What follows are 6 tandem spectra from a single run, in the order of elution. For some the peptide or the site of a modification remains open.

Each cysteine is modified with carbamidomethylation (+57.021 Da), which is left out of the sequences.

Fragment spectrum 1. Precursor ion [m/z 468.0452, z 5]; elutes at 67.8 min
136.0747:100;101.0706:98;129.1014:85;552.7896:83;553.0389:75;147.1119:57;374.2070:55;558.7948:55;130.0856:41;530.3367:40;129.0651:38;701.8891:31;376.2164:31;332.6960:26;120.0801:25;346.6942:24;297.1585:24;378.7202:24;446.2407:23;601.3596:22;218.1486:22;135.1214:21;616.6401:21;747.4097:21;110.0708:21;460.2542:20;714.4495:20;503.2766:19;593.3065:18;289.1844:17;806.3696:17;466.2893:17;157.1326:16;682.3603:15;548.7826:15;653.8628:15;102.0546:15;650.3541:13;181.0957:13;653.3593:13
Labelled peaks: 147.11 (y1), 218.15 (y2), 289.18 (y3), 376.22 (y4), 653.36 (y12(2+)), 701.89 (y13(2+)), 682.36 (y18(3+)), 129.07 (b2), 616.64 (b16(3+)), 129.10 (y1-H2O), 130.09 (y1-NH3), 101.07 (a2), 120.08 (immonium F), 136.07 (immonium Y), 653.86 (y12(2+)+i)
Candidate: GAYQDRDKPAQIRFSNISAAK (confidence 90%)
PTMs: none
Source protein: T-complex protein 1 subunit delta (CCT4, P50991)

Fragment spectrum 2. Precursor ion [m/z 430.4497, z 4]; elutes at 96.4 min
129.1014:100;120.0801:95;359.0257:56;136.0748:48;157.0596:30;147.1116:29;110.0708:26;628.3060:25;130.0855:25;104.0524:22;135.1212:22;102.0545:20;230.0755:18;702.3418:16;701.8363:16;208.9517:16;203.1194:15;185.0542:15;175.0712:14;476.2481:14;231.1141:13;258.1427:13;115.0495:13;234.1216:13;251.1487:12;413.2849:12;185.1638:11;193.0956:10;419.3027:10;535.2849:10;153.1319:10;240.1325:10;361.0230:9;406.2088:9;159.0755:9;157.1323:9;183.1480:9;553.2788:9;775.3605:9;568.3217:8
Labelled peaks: 147.11 (y1), 406.21 (y3), 553.28 (y4), 535.28 (y8(2+)), 628.31 (y10(2+)), 701.84 (y11(2+)), 129.10 (y1-H2O), 130.09 (y1-NH3), 258.14 (y2-NH3), 185.05 (b2-H2O), 175.07 (a2), 102.05 (immonium E), 104.05 (immonium M), 120.08 (immonium F), 702.34 (y11(2+)+i)
Candidate: SDNFGEKMKEFMQK (confidence 90%)
PTMs: none
Source protein: Calretinin (CALB2, P22676)

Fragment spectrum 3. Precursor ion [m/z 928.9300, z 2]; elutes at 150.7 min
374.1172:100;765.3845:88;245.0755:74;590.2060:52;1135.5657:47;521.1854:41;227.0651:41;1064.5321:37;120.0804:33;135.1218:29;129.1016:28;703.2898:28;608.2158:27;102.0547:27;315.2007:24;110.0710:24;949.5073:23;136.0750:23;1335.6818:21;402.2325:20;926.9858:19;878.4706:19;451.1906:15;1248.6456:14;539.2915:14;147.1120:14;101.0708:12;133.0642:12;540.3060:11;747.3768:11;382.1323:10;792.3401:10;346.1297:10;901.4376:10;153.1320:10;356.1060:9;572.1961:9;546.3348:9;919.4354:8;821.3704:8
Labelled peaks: 147.11 (y1), 315.20 (y3), 402.23 (y4), 539.29 (y5), 765.38 (y7), 878.47 (y8), 949.51 (y9), 1064.53 (y10), 1135.57 (y11), 1248.65 (y12), 1335.68 (y13), 129.10 (y1-H2O), 747.38 (y7-H2O), 451.19 (internal PEHS), 102.05 (immonium E), 110.07 (immonium H), 120.08 (immonium F)
Candidate: [Carbamyl]-SDEFSLADALPEHSPAK (confidence 99%)
PTMs: carbamylation on the N-terminus
Source protein: MAPK-interacting and spindle-stabilizing protein-like (MAPK1IP1L, Q8NDC0)

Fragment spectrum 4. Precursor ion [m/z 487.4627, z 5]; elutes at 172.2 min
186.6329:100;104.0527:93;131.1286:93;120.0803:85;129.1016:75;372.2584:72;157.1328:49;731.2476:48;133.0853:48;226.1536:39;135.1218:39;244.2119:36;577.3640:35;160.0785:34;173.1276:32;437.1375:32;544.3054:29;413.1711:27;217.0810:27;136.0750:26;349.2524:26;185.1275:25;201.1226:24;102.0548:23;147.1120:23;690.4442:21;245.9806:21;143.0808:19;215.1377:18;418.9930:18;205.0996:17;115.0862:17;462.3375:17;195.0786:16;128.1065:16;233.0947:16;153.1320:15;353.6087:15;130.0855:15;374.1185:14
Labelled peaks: 147.11 (y1), 372.26 (y3), 186.63 (y3(2+)), 544.31 (y5), 233.09 (b2), 129.10 (y1-H2O), 130.09 (y1-NH3), 205.10 (a2), 374.12 (internal DEE), 102.05 (immonium E), 104.05 (immonium M)
Candidate: MTDEEIMEKLRTIVSIGDPKK (confidence 60%) or something else (confidence 40%)

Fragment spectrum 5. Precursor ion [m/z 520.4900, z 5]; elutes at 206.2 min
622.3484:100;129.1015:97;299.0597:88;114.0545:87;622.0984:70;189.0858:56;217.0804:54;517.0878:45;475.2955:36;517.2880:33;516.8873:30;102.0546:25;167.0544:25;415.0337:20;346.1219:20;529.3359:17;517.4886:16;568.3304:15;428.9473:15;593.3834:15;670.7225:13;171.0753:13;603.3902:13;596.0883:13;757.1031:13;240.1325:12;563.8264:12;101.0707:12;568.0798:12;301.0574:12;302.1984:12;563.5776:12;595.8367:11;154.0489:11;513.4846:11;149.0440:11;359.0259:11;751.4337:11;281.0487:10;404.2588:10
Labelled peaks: 404.26 (y3), 475.30 (y4), 603.39 (y5), 302.20 (y5(2+)), 529.34 (y9(2+)), 593.38 (y10(2+)), 428.95 (y11(3+)), 757.10 (y19(3+)), 114.05 (b1), 129.10 (y1-H2O), 516.89 (precursor-H2O(5+)), 517.09 (precursor-NH3(5+)), 346.12 (internal SEE), 101.07 (immonium Q), 102.05 (immonium E), 517.29 (precursor-NH3(5+)+i), 517.49 (precursor-NH3(5+)+2i)
Candidate: [Acetyl]-ASEELQKDLEEVKVLLEKATRK (confidence 90%)
PTMs: acetylation on the N-terminus
Source protein: Calcyclin-binding protein (CACYBP, Q9HB71)

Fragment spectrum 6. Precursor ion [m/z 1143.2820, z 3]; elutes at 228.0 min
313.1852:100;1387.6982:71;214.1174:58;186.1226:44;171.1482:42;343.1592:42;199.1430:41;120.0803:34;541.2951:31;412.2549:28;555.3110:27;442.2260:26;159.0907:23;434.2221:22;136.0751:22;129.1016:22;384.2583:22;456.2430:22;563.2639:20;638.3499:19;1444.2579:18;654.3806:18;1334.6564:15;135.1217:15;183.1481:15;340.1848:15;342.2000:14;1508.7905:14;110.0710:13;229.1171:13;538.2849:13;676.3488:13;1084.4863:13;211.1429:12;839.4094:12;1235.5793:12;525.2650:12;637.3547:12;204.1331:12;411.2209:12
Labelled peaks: 204.13 (y2), 434.22 (y4), 563.26 (y5), 676.35 (y6), 839.41 (y7), 1084.49 (y9), 1444.26 (y25(2+)), 1508.79 (y26(2+)), 199.14 (b2), 313.19 (b3), 412.25 (b4), 541.30 (b5), 654.38 (b6), 129.10 (y1-H2O), 186.12 (y2-H2O), 637.35 (b6-NH3), 171.15 (a2), 384.26 (a4), 183.15 (internal LP-CO), 211.14 (internal LP), 214.12 (internal VN), 229.12 (internal VE), 340.18 (internal ELP), 342.20 (internal VEL), 343.16 (internal NVE), 411.22 (internal PIEA), 442.23 (internal VNVE), 456.24 (internal NVEL), 525.27 (internal PIEAN), 638.35 (internal PIEANL), 136.08 (immonium Y), 159.09 (immonium W)
Candidate: VVNVELPIEANLVWQLGKDLLNMYIETEGK (confidence 90%)
PTMs: none
Source protein: Heat shock protein 105 kDa (HSPH1, Q92598)

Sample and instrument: Sample: Homo sapiens. Proteolysis was carried out with trypsin. The peptide ions were fragmented by HCD.